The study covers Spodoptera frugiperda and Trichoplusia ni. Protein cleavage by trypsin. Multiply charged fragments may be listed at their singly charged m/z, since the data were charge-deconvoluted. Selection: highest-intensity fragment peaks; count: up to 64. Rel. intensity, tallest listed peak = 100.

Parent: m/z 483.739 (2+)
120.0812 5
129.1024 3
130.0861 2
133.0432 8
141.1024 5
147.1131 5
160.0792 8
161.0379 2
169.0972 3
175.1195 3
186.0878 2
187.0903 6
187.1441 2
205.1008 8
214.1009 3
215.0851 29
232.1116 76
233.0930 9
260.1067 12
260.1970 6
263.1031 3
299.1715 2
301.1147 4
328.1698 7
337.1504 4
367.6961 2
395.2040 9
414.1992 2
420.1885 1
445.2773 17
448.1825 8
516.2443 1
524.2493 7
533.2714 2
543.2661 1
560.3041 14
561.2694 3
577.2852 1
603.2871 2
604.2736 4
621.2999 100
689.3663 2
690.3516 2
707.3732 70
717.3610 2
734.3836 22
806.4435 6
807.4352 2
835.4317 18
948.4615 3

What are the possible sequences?
C[Carbamidomethyl]VFDGQLK, confident, 98%

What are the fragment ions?
120.0812 imm(F)
129.1024 y1-H2O
130.0861 y1-NH3
133.0432 a1
147.1131 y1
186.0878 int(GQ)
232.1116 a2
260.1067 b2
260.1970 y2
263.1031 int(FD)
299.1715 int(GQL)
301.1147 int(DGQ)
414.1992 int(DGQL)
445.2773 y4
448.1825 int(FDGQ)
560.3041 y5
689.3663 y6-H2O
690.3516 y6-NH3
707.3732 y6
806.4435 y7
Likely co-fragmented peptide: MTLPEGYR [z=2] - y1 175.1195, y3 395.2040, y4 524.2493, y5 621.2999, y6 734.3836, y7 835.4317